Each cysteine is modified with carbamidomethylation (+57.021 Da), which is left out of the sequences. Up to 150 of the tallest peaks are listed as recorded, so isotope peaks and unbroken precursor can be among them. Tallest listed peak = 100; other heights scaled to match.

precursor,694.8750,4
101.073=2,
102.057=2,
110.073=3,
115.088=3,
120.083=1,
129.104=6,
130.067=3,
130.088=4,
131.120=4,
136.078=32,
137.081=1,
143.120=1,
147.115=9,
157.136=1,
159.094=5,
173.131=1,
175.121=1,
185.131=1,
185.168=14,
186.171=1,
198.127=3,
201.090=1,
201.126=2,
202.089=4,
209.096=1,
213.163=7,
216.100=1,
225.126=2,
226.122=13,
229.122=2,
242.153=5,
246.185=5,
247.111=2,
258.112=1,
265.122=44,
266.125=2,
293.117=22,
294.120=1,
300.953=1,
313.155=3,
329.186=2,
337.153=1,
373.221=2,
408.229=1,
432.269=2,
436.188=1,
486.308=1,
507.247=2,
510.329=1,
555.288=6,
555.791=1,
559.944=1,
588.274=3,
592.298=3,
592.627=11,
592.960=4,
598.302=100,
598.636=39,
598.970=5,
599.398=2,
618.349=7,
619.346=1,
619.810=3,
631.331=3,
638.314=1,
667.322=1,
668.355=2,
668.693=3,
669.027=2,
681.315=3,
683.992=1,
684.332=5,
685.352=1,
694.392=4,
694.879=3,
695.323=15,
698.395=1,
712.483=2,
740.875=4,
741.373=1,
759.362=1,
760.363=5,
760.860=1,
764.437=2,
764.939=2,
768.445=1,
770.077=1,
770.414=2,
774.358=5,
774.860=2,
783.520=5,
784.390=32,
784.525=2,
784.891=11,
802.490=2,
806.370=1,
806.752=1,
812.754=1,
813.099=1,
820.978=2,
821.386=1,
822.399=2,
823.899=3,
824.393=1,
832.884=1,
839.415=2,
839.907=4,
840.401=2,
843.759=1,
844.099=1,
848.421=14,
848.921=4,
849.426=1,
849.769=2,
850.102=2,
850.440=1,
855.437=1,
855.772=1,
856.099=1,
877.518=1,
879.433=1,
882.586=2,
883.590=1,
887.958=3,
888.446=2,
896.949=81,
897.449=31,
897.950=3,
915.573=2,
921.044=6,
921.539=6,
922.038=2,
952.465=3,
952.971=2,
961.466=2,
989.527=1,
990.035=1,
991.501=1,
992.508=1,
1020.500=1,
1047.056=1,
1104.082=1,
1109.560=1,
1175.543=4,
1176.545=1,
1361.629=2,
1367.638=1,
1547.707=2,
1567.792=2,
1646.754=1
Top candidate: LVEGATNNSNTDHAGLYHVAILLPTR [90%]
Formula: C121H194N36O39
Monoisotopic mass: 2775.4304 Da
Matched intensity: 12%
Backbone bonds with an ion: 12 of 25
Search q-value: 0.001
Order not fixed by the main ion series: E3-N7, S9-Y17, P24-T25
Peak assignments: 175.12 y1; 373.22 y3; 486.31 y4; 599.40 y5; 712.48 y6; 783.52 y7; 882.59 y8; 510.33 y9(2+); 989.53 y18(2+); 855.44 y24(3+); 888.45 y25(3+); 213.16 b2; 685.35 b7; 879.43 b17(2+); 185.17 a2; 102.06 imm(E); 110.07 imm(H); 136.08 imm(Y); 137.08 imm(Y) isotope; 186.17 a2 isotope; 784.53 y7 isotope; 855.77 y24(3+) isotope; 856.10 y24(3+) 2nd isotope; 883.59 y8 isotope; 990.04 y18(2+) isotope

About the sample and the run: Conditions of this sample: material: bacterial cells; medium: meat simulation medium; time: exponential growth phase. Enzyme used for proteolysis: trypsin. The peptide ions were fragmented by HCD; the mass spectrometer was Q Exactive HF-X.